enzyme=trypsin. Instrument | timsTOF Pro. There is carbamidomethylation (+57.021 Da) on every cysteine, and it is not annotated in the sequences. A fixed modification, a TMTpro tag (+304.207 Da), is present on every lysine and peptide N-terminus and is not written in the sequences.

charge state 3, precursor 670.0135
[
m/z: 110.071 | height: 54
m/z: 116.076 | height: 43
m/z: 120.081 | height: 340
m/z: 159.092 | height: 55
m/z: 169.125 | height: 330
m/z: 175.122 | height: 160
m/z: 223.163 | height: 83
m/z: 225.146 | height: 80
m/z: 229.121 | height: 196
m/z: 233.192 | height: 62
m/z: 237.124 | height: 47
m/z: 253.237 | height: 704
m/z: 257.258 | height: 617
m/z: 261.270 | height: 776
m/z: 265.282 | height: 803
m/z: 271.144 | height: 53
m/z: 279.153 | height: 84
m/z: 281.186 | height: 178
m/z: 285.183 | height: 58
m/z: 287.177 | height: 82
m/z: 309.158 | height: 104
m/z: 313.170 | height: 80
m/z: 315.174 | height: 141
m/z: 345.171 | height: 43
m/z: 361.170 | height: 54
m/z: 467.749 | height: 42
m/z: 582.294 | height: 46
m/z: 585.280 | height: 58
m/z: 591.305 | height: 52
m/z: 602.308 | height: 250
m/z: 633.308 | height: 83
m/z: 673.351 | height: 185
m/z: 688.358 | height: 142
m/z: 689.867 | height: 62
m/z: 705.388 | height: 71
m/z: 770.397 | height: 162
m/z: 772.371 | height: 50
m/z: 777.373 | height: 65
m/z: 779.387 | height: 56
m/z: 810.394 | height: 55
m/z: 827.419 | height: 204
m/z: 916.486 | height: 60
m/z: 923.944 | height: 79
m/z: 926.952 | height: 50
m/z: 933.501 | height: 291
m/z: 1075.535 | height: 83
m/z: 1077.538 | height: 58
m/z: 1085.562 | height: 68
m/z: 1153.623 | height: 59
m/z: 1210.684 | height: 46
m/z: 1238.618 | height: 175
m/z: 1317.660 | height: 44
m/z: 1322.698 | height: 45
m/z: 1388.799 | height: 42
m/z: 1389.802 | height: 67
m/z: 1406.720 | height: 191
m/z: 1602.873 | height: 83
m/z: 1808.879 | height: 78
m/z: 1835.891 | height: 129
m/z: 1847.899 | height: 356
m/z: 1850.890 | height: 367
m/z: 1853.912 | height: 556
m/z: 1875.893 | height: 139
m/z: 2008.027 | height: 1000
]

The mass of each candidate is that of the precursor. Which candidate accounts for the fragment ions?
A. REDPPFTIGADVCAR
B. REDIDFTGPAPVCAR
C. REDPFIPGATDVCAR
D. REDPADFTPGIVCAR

B
Compare the matched b and y ions: 3 for A, 12 for B, 4 for C and 3 for D.

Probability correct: 99%
Fragment matches:
F immonium: 120.081
y1: 175.122
b7-H2O^2: 582.294
y5-NH3: 585.280
b7^2: 591.305
y5: 602.308
y6: 673.351
b3-NH3: 688.358
b3: 705.388
y7: 770.397
y8-NH3: 810.394
y8: 827.419
b5-NH3: 916.486
b5: 933.501
y10: 1075.535
b8: 1238.618
b9-H2O: 1317.660
b10: 1406.720
b12: 1602.873
prec: 2008.027